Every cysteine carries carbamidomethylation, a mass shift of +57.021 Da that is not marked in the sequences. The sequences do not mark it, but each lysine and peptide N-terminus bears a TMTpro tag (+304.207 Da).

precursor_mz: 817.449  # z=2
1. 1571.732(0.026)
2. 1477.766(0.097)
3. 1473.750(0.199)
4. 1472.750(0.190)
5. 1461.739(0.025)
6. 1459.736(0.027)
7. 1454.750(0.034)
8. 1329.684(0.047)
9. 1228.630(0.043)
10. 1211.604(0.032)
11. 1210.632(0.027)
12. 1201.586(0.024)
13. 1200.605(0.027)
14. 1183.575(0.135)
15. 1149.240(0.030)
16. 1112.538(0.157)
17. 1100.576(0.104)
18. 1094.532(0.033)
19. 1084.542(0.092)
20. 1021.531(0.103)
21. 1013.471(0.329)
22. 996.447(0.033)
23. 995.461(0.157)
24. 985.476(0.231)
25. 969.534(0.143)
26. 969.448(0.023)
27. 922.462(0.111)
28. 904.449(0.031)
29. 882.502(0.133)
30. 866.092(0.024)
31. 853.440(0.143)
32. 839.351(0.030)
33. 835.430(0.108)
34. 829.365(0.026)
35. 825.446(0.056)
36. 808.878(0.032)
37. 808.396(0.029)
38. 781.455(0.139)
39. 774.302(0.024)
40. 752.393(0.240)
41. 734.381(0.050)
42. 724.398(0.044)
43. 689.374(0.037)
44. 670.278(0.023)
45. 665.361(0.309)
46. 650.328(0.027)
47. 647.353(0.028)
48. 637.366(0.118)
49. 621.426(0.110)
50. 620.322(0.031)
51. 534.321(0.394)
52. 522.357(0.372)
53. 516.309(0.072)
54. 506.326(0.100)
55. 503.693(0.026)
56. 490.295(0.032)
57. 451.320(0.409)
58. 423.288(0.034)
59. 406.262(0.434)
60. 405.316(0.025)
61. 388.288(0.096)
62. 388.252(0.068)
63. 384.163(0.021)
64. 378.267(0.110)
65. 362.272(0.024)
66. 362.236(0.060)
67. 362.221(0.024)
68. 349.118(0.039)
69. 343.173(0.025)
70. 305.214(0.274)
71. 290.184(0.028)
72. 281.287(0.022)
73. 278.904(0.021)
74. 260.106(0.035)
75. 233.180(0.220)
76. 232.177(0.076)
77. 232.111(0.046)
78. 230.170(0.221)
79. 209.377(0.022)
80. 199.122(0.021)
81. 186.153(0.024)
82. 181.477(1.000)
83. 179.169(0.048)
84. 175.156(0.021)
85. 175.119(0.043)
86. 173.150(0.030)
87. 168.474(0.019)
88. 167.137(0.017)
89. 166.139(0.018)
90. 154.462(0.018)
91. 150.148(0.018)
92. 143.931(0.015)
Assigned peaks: y1 +K 451.320 | y2 +A 522.357 | y3 +V 621.426 | y4 +C 781.455 | y5 +T 882.502 | y6 +S 969.534 | y7 +M 1100.576 | y8 +Q 1228.630 | b1 +T 406.262 | b2 +Q 534.321 | b3 +M 665.361 | b4 +S 752.393 | b5 +T 853.440 | b6 +C 1013.471 | b7 +V 1112.538 | b8 +A 1183.575 | y8-18 1210.632 | y8-17 1211.604 | b2-18 516.309 | b3-18 647.353 | b4-18 734.381 | b5-18 835.430 | b6-18 995.461 | b6-17 996.447 | b7-18 1094.532 | a1 378.267 | a2 506.326 | a3 637.366 | a4 724.398 | a5 825.446 | a6 985.476 | a7 1084.542 | int. QM-28 232.111 | int. QM 260.106 | int. STC 349.118 | intact tag 305.214
Sequences that fit:
  TQMSTCVAK (confidence 99%)
Modified residues: only the fixed ones | Formula: C56[13C]14H122N14[15N]4O21S2 | Calculated mass: 1632.8824 Da | Backbone bonds with an ion: 8 of 8 | Protein match: Cytoskeleton-associated protein 5 (Ckap5, A2AGT5) | Protein positions: 1198-1206 | Organism: Mus musculus

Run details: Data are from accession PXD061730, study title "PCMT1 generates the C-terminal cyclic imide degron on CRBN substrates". The study covers Homo sapiens and Mus musculus. Proteins were subjected to digestion with trypsin. Acquisition: HCD on Orbitrap Eclipse.